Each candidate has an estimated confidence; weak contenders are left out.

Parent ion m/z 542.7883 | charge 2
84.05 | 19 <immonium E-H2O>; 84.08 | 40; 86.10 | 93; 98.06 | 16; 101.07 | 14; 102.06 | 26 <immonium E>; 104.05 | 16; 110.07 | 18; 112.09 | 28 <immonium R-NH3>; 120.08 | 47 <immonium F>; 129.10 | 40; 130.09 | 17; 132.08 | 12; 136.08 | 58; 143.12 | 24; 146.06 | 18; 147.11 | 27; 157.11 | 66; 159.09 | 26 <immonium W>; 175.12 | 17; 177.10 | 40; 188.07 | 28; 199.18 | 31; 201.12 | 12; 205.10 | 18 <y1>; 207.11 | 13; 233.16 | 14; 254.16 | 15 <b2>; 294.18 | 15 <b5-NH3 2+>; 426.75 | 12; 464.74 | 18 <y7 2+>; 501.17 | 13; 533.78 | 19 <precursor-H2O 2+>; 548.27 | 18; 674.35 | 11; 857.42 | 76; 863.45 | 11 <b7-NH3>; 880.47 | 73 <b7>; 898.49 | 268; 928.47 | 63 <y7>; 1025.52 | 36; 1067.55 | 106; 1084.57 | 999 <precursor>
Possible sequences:
- RPPRPFEW (35%)
Precursor neutral mass: 1083.562 Da

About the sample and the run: The sample was taken from Nematostella vectensis. Peptides were produced with trypsin as the protease. Mass spectrometer: Q Exactive. Processing: isotope clusters collapsed and converted to charge 1; other peaks left as measured.